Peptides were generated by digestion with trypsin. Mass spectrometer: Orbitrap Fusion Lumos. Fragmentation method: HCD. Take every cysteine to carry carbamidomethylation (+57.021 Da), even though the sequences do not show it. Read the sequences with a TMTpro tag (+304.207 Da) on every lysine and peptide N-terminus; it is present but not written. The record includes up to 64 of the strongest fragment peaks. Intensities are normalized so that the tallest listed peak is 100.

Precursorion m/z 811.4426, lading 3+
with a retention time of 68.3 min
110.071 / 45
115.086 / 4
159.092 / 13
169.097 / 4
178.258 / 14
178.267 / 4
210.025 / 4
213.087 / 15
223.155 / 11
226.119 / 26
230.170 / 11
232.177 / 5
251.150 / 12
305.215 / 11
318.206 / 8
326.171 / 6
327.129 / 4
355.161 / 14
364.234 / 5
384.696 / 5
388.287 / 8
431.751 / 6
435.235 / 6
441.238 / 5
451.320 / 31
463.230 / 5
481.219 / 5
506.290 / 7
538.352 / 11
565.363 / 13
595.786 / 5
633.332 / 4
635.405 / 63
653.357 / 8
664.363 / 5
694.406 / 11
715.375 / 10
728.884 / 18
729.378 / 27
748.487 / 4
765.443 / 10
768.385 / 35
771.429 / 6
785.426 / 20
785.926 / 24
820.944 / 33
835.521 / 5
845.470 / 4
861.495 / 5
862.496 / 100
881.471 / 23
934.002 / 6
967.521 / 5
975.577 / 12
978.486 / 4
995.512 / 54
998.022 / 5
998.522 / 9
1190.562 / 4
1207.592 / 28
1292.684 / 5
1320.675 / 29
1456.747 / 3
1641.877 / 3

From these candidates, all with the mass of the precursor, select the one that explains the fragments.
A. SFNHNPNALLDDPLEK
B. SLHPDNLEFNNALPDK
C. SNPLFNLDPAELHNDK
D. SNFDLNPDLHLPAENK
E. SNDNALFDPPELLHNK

(D)
For the b and y ions, the match counts are 2 for A, 2 for B, 4 for C, 15 for D and 3 for E.

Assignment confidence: 99%
Peak identities: y5 = 862.496, b6 = 995.512, imm. H = 110.071, b4 = 768.385, y1 = 451.320, b9 = 1320.675, b8 = 1207.592, b10^2 = 729.378, b5 = 881.471, int. PD = 213.087, y2 = 565.363, y6 = 975.577, int. LH = 251.150, int. LH-CO = 223.155, intact tag = 305.215, y3 = 694.406, y4 = 765.443, b3 = 653.357, b2 = 506.290, int. PDL = 326.171, y5^2 = 431.751, a9 = 1292.684, int. PDLH = 463.230, int. LHL = 364.234, a6 = 967.521, b8-NH3 = 1190.562, b6-NH3 = 978.486, int. PA = 169.097, y5-NH3 = 845.470, int. NPD = 327.129